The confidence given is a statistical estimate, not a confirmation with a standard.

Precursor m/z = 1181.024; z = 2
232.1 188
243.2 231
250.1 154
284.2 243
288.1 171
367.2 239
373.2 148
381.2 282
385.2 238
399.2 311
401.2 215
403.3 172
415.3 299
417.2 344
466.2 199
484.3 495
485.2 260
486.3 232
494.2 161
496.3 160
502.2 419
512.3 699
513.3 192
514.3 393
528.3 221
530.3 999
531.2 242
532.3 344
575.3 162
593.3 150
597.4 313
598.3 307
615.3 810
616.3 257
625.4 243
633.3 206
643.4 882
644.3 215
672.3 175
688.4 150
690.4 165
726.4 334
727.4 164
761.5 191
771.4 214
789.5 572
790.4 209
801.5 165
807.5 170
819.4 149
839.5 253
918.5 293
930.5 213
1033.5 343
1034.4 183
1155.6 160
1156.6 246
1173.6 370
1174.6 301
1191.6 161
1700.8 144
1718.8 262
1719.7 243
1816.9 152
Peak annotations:
y3-H2O	232.1
b2	243.2
y3	250.1
y4	381.2
b4	415.3
a5	502.2
b5-H2O	512.3
b5-H2O isotope	513.3
y5	528.3
b5	530.3
b5 isotope	531.2
a6	615.3
b6-H2O	625.4
b6	643.4
b6 isotope	644.3
y8	801.5
b8	839.5
y9	930.5
b11-H2O	1156.6
y17-H2O	1700.8
y17	1718.8
y17 isotope	1719.7
Likeliest peptide: LEGDDIPVSTFTGVEDGTFMSGS
Assignment confidence: near certain
Other contenders: n/a
Mods: none | Monoisotopic mass: 2360.0366 Da | Backbone bonds with an ion: 10 of 22 | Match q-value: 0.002 | Termini: one end was not made by the enzyme | Residues whose order the peaks leave open: L1-E2, G3-D4, P7-V8, S9-V14, D16-T18, S21-S23

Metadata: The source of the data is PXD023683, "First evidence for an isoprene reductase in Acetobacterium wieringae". Digestion of the proteins employed trypsin. Acquisition: HCD on Orbitrap Fusion Lumos. Expect fragment mass errors of up to 0.5 m/z.